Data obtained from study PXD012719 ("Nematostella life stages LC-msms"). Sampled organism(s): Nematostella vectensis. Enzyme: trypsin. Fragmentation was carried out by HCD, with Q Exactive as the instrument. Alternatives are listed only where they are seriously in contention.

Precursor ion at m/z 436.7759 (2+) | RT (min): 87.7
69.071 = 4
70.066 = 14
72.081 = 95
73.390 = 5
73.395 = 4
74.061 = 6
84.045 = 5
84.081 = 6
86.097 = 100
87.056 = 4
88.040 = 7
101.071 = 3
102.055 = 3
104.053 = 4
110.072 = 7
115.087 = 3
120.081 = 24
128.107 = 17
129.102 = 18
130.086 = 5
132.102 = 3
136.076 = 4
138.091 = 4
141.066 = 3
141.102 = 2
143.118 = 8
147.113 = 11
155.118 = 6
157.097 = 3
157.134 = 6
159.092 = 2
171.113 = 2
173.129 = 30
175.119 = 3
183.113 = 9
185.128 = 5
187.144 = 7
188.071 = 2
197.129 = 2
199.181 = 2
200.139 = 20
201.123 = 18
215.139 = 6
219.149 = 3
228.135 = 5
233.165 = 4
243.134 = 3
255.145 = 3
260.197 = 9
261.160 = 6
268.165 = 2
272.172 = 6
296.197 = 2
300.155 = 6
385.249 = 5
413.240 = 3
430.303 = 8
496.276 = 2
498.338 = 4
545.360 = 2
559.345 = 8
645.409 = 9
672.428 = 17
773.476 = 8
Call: VTLEGLLK 0.99
Modified residues: none | Formula: C40H73N9O12 | Theoretical neutral mass: 871.5379 Da | Intensity explained: 65% | Backbone bonds with an ion: 6 of 7 | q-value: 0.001 | Observed mass: 871.537 Da
Annotated peaks: immonium V = 72.081 | immonium T = 74.061 | immonium E-18 = 84.045 | immonium K-17 = 84.081 | immonium L/I = 86.097 | immonium E = 102.055 | y1-18 = 129.102 | y1-17 = 130.086 | internal GL-28 = 143.118 | y1 = 147.113 | internal GL = 171.113 | a2 = 173.129 | b2-18 = 183.113 | internal TL-28 = 187.144 | internal TL-18 = 197.129 | b2 = 201.123 | internal TL = 215.139 | internal LE = 243.134 | y2 = 260.197 | b3-18 = 296.197 | internal LEG = 300.155 | internal LEGL = 413.240 | y4 = 430.303 | y5 = 559.345 | y6 = 672.428 | y7 = 773.476